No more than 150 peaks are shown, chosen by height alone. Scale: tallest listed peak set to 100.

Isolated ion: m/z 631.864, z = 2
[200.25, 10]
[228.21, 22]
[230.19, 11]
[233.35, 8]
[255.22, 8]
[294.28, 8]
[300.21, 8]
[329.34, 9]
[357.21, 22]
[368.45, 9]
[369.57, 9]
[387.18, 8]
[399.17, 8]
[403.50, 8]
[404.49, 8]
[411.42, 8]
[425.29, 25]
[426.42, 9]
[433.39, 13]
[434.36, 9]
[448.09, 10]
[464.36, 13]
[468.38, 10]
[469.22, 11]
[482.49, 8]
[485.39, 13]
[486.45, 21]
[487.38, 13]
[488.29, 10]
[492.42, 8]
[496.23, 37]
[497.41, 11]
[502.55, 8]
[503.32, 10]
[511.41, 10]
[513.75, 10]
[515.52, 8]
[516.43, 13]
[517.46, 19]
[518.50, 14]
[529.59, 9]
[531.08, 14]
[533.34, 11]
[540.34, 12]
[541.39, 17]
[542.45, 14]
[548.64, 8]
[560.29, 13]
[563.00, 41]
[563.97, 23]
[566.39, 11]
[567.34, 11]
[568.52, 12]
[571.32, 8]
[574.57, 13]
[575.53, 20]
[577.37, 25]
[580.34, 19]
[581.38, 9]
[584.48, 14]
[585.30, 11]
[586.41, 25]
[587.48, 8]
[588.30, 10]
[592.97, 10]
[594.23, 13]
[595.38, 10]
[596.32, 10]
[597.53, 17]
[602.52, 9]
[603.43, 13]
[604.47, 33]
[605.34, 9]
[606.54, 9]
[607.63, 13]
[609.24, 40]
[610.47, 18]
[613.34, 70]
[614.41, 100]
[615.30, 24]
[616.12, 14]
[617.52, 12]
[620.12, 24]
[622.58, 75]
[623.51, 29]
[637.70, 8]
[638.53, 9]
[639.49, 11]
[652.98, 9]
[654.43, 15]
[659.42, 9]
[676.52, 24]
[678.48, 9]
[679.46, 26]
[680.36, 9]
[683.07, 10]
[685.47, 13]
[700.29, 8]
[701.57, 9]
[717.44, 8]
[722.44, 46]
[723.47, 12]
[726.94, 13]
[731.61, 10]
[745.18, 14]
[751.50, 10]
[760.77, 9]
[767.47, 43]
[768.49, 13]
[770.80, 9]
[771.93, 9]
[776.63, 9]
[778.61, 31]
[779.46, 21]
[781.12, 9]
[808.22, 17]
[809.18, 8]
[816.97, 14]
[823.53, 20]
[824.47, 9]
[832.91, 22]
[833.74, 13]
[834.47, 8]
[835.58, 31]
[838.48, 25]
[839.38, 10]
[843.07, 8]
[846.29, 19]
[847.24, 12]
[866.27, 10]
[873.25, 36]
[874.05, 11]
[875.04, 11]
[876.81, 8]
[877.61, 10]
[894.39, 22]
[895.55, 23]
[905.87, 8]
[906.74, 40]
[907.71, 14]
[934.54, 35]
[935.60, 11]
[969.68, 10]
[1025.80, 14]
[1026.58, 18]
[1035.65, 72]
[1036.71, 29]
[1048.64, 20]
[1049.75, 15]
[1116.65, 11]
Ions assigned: 294.28 y2 +FK; 425.29 y3 +M; 496.23 y4 +A; 609.24 y5 +I; 722.44 y6 +L; 835.58 y7 +L; 906.74 y8 +A; 1035.65 y9 +E; 228.21 b2 +NL; 357.21 b3 +E; 541.39 b5 +AL; 654.43 b6 +L; 767.47 b7 +I; 838.48 b8 +A; 1116.65 b10 +MF; 200.25 a2; 622.58 prec-H2O^2+; 426.42 y3 isotope; 497.41 y4 isotope; 723.47 y6 isotope; 768.49 b7 isotope; 839.38 b8 isotope; 907.71 y8 isotope; 1036.71 y9 isotope
Potential peptides: {"NLEALLIAMFK": "99%"}
Mods: none; Molecular formula: C59H99N13O15S; Theoretical neutral mass: 1261.7104 Da; Share of listed intensity explained: 26%; Bond coverage: 9 of 10; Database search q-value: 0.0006; Measured neutral mass: 1261.713 Da

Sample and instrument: The study's record names Bathymodiolus thermophilus and Bathymodiolus azoricus. Sample details: material: gill tissue. The protein sample was treated with trypsin for digestion. Fragment tolerance: 0.5 m/z.